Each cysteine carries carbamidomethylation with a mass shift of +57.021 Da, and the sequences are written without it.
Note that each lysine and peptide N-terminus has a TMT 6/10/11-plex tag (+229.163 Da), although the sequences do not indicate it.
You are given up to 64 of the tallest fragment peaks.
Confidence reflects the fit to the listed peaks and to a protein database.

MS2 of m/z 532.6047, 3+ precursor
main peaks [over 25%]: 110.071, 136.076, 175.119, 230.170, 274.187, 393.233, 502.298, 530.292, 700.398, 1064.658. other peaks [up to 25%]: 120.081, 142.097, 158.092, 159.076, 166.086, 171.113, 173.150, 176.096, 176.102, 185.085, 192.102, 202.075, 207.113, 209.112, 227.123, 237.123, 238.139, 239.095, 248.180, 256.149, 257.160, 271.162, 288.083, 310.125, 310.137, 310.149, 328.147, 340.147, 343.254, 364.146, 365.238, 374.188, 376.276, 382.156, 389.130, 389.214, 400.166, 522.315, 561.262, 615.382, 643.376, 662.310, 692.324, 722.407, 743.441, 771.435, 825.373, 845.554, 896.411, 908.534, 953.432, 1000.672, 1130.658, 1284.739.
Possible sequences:
  YHLGAYTGDDVR [secure]
Modifications: only the fixed ones | Monoisotopic mass: 1594.7943 Da | Intensity explained: 73% | Cleavages seen: 10 of 11 | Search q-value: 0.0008 | Neutral mass: 1594.792 Da | Residues whose order the peaks leave open: G8-D9
Explained peaks: 110.07 [immonium H], 136.08 [immonium Y], 158.09 [y1-NH3], 159.08 [TG internal], 171.11 [LG internal], 175.12 [y1], 230.17 [intact tag], 257.16 [y2-NH3], 274.19 [y2], 288.08 [GDD internal], 365.24 [a1], 389.13 [TGDD internal], 389.21 [y3], 393.23 [b1], 502.30 [a2], 530.29 [b2], 561.26 [y5], 615.38 [a3], 643.38 [b3], 662.31 [y6], 700.40 [b4], 743.44 [a5], 771.44 [b5], 825.37 [y7], 896.41 [y8], 953.43 [y9]

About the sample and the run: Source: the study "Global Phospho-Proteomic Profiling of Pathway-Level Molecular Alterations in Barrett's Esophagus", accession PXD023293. Material from Homo sapiens was analysed. Sample conditions: material: esophageal biopsy; multiplexed: Barrett's esophagus, paired adjacent normal and non-Barrett's control biopsies. Enzyme used for proteolysis: trypsin. Which instrument? Q Exactive HF-X. The software merged each recognised isotope cluster into one peak at charge 1.